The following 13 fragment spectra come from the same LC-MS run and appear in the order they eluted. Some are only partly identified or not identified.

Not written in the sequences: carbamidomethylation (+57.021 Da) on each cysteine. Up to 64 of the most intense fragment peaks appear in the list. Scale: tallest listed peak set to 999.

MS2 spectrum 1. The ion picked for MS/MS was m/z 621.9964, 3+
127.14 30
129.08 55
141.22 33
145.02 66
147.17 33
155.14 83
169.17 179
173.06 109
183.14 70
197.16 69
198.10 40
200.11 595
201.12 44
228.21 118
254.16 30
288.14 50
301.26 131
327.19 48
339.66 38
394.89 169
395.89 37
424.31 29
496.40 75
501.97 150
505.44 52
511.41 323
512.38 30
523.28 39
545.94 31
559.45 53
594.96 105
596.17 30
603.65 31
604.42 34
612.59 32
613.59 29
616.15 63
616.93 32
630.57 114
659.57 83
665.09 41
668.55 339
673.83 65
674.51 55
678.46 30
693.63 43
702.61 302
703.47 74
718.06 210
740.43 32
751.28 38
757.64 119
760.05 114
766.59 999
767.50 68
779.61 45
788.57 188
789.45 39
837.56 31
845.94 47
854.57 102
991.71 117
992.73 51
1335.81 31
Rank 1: unassigned

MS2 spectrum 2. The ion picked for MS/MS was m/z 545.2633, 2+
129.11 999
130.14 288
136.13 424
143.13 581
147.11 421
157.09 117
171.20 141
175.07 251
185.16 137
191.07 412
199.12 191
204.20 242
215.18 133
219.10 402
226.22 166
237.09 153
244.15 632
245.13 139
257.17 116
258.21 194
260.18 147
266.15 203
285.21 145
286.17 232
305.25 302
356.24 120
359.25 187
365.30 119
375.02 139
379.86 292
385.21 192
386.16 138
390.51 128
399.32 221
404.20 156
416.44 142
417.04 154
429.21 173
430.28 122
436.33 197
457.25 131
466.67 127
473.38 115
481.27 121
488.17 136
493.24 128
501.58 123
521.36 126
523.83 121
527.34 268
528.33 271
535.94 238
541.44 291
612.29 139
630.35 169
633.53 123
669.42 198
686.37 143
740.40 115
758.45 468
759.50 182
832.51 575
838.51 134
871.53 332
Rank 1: SMLGAHTNMK
Estimated confidence: highly likely
Lower-ranked matches: none
Error: +1.2 ppm | Residues whose order the peaks leave open: S1-M2, G4-A5, T7-M9
Peak identities: [(129.11, "y1-H2O"), (758.45, "y7"), (147.11, "y1"), (191.07, "a2"), (219.10, "b2"), (871.53, "y8"), (379.86, "y7(2+)"), (436.33, "y8(2+)"), (759.50, "y7 isotope"), (630.35, "y5"), (260.18, "y2-H2O"), (493.24, "y4"), (740.40, "y7-H2O")]

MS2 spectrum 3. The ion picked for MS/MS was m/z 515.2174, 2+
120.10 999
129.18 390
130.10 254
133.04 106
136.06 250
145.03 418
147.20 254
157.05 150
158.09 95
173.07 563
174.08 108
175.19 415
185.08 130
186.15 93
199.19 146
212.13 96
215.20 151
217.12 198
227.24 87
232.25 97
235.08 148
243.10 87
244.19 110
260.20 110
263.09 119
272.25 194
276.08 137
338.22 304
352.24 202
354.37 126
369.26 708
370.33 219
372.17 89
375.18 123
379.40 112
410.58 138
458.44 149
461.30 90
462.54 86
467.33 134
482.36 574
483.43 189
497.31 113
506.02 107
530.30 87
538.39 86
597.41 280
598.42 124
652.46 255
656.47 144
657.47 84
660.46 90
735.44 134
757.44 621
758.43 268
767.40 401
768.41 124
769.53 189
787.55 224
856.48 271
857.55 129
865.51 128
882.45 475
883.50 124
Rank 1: M(+15.99)M(+15.99)MGSERR
Estimated confidence: about even
Lower-ranked matches: M(+15.99)MM(+15.99)GSERR, less likely
The peaks do not settle the modification site.
Peak identities for the first candidate: [(120.10, "a1"), (882.45, "y7"), (175.19, "y1"), (735.44, "y6"), (883.50, "y7 isotope")]

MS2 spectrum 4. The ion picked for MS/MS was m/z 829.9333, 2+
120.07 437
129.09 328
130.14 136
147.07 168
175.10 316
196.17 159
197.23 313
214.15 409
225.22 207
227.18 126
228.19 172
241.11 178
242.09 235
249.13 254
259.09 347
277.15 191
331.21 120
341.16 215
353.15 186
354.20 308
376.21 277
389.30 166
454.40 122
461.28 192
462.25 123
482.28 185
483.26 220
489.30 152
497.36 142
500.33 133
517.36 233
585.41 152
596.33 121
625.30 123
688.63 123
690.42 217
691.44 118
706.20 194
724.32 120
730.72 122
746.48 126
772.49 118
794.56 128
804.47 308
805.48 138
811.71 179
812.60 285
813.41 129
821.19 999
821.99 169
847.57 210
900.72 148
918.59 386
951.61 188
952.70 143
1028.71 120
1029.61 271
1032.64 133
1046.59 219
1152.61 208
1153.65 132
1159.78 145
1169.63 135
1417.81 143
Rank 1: no confident match

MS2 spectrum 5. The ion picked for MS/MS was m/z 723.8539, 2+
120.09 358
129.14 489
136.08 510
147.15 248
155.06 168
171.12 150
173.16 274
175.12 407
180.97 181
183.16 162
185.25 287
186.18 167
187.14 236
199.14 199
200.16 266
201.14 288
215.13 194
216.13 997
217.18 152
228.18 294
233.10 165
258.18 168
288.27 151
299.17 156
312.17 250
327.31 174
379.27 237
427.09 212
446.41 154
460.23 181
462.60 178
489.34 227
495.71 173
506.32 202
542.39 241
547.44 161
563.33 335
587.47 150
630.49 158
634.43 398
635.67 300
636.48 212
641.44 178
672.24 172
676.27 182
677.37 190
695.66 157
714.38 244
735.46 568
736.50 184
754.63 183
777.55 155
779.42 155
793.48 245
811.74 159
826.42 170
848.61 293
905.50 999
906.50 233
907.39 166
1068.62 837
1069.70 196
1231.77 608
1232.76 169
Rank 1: no reliable match

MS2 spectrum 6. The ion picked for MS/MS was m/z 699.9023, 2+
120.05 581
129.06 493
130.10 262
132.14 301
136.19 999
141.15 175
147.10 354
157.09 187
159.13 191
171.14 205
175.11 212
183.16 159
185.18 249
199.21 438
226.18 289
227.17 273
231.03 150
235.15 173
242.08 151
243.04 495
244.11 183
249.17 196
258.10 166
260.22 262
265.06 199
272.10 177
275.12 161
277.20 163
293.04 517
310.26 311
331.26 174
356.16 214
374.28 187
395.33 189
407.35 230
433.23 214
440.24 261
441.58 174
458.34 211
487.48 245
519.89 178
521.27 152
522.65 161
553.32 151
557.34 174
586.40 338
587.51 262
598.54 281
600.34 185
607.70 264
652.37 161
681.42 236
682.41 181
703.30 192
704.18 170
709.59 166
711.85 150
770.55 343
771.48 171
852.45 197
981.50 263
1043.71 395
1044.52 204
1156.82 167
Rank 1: NQISQDILIVQK
Estimated confidence: highly likely
Lower-ranked matches: none
Error: +1.6 ppm | Residues whose order the peaks leave open: N1-Q2, S4-I7
Peak identities: [(243.04, "b2"), (129.06, "y1-H2O"), (1043.71, "y9"), (147.10, "y1"), (226.18, "b2-NH3"), (487.48, "y4"), (356.16, "b3"), (1044.52, "y9 isotope"), (374.28, "y3"), (600.34, "y5"), (1156.82, "y10"), (258.10, "y2-NH3"), (275.12, "y2"), (553.32, "b5-H2O")]

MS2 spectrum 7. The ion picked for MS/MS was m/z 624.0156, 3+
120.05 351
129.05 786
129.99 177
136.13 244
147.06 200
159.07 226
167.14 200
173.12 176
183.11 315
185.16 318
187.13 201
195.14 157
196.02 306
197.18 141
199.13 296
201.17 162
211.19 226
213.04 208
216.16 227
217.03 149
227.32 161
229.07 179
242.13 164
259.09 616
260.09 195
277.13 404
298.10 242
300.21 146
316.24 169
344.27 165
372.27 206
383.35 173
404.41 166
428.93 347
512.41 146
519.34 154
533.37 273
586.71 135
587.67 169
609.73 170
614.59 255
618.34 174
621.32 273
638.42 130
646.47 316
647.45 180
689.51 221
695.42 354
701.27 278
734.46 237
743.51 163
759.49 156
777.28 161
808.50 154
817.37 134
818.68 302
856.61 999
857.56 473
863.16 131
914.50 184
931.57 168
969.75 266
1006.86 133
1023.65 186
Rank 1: SKEYLLITNLGESFKK
Estimated confidence: almost certain
Lower-ranked matches: none
Error: +0.1 ppm | Residues whose order the peaks leave open: S1-K2, Y4-L5, T8-N9, E12-K15
Peak identities: [(129.05, "y1-H2O"), (695.42, "y6"), (120.05, "Imm-F"), (199.13, "b2-NH3"), (621.32, "b5"), (136.13, "Imm-Y"), (734.46, "b6"), (216.16, "b2"), (147.06, "y1"), (1023.65, "y9"), (173.12, "b3(2+)"), (618.34, "precursor-H2O(3+)"), (808.50, "y7"), (512.41, "y9(2+)"), (638.42, "y5")]

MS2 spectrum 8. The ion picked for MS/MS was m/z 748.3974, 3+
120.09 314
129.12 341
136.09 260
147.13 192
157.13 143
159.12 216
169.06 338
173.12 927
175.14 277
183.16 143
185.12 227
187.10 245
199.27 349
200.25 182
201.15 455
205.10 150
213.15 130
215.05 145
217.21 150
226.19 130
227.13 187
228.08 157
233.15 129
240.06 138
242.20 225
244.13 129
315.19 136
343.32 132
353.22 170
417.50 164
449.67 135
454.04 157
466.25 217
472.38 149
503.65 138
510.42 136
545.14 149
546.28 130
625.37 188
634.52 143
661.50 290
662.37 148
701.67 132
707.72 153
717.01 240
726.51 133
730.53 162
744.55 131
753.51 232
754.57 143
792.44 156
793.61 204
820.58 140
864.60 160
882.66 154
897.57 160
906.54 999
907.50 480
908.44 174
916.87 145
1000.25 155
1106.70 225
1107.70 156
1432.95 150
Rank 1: unidentified

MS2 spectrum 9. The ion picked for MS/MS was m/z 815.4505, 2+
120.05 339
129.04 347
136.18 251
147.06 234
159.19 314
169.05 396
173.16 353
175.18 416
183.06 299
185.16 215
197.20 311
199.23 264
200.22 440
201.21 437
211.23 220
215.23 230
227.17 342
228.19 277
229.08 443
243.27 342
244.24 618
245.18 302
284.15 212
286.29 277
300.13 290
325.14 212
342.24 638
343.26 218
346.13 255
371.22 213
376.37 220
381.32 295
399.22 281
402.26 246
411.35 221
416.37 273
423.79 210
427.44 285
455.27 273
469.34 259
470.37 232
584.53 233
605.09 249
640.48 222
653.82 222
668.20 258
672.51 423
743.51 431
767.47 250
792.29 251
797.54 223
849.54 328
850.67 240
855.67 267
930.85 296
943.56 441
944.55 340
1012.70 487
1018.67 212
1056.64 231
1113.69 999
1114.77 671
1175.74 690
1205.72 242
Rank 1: LNNIYGGIIPELASR
Estimated confidence: highly likely
Lower-ranked matches: none
Error: -1.3 ppm | Residues whose order the peaks leave open: L1-N2, G6-I9, P10-S14
Peak identities: [(1175.74, "y11"), (342.24, "b3"), (244.24, "y2-H2O"), (1012.70, "y10"), (200.22, "a2"), (672.51, "y6"), (175.18, "y1"), (427.44, "a4"), (228.19, "b2"), (455.27, "b4"), (136.18, "Imm-Y"), (211.23, "b2-NH3"), (325.14, "b3-NH3")]

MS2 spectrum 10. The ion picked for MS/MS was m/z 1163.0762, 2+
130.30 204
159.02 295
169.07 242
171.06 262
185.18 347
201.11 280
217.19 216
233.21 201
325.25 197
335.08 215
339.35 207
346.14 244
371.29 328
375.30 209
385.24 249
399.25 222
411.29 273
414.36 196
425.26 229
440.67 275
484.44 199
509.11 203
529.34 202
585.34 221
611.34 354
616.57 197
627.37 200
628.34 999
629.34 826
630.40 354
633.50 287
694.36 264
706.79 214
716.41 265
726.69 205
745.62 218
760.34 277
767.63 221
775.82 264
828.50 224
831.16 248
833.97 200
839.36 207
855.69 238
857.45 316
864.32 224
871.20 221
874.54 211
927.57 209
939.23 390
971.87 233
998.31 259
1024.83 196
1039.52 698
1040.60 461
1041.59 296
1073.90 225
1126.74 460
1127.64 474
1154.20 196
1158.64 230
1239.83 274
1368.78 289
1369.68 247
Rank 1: not identified

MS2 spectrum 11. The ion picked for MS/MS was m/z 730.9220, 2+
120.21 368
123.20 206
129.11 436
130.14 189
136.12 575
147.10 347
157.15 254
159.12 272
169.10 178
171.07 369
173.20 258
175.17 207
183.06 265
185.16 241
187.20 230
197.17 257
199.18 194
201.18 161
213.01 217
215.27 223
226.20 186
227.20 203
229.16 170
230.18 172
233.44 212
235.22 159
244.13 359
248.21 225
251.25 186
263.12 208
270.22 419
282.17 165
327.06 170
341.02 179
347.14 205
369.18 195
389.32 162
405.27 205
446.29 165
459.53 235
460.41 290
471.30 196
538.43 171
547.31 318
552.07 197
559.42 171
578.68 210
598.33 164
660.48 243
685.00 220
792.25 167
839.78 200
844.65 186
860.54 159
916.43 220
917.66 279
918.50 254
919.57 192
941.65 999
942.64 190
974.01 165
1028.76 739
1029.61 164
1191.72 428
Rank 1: not identified

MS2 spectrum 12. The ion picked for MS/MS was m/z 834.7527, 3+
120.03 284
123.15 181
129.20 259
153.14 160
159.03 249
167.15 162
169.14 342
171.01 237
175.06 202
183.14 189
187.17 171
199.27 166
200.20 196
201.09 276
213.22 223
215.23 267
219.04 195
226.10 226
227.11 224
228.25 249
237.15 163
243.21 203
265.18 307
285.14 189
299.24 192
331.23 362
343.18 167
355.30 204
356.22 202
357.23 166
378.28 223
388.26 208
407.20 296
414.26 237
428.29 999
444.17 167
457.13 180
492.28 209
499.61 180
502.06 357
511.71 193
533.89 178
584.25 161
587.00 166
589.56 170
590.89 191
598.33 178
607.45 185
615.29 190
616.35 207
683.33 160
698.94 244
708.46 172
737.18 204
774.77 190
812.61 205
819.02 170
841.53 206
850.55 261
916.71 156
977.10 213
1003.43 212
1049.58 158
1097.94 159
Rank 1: unidentified

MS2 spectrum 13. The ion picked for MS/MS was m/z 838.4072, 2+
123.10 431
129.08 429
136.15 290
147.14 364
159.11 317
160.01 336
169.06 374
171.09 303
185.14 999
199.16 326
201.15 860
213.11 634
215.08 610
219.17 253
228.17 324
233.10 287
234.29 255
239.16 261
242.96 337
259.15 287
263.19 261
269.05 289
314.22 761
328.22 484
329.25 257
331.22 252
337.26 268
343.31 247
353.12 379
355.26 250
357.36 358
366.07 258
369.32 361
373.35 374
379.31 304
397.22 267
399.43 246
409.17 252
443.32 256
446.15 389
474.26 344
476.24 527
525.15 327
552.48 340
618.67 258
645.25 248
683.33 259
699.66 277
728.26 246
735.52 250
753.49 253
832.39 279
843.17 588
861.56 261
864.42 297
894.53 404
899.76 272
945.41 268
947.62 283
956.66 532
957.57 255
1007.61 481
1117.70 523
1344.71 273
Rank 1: no peptide assigned

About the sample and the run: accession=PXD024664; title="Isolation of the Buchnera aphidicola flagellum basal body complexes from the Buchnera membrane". Organism(s): Buchnera aphidicola str. APS (Acyrthosiphon pisum). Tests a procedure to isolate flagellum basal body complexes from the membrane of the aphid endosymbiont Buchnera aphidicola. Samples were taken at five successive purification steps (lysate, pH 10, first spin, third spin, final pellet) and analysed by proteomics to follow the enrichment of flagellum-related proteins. The sample: strain: APS (symbiont of Acyrthosiphon pisum); material: Buchnera cells isolated from pea aphids; host: Acyrthosiphon pisum line LSR1, 4th instar. Proteins were cut into peptides with trypsin. Mass spectrometer: Orbitrap Fusion. Fragment masses are of low resolution, good to about 0.5 m/z.